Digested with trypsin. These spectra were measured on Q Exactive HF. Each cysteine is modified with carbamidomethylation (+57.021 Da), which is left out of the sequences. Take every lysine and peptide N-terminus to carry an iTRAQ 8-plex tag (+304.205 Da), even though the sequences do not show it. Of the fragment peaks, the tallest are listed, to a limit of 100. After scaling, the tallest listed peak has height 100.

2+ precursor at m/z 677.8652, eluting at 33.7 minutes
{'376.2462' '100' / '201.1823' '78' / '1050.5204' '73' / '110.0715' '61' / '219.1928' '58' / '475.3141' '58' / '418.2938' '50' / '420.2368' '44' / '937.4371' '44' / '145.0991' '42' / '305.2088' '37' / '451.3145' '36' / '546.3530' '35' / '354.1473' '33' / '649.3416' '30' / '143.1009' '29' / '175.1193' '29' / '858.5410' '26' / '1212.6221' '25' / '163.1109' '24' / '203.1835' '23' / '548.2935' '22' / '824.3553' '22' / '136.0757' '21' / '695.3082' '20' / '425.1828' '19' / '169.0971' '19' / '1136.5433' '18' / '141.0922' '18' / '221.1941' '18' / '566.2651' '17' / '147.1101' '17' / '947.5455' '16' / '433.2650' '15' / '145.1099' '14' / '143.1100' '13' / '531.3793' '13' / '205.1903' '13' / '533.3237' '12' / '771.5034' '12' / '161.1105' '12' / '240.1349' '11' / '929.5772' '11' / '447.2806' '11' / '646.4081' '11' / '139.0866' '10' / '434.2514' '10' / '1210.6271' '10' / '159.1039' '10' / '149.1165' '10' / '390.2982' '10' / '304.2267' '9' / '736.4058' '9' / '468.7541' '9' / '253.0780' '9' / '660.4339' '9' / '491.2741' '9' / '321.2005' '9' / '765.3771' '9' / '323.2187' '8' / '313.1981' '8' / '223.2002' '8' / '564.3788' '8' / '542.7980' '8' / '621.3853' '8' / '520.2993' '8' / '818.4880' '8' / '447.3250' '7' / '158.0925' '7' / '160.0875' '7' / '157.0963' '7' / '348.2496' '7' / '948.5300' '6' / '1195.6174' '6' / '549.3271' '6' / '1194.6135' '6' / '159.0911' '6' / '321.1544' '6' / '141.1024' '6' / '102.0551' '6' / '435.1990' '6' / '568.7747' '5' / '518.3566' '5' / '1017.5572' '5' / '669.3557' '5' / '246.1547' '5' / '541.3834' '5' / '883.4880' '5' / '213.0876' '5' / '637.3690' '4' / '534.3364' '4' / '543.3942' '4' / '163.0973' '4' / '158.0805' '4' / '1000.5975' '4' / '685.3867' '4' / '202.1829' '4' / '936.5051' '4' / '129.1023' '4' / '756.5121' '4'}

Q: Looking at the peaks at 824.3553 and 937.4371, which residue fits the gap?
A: The spacing of 113.0818 matches leucine or isoleucine (L/I), whose residue mass is 113.0841.

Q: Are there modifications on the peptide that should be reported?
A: Modifications to report: none.

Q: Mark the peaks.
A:
175.1193	y1 +R
566.2651	y4 +NNY
695.3082	y5 +E
824.3553	y6 +E
937.4371	y7 +L
418.2938	b1 +L
531.3793	b2 +L
660.4339	b3 +E
1017.5572	b6 +ENN
158.0925	y1-NH3
321.1544	y2-NH3
435.1990	y3-NH3
390.2982	a1
669.3557	precursor-NH3^2
102.0551	imm. E
136.0757	imm. Y

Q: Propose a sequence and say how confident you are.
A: LLEENNYR
Confidence in the match: very strong

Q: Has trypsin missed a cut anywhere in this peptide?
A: No.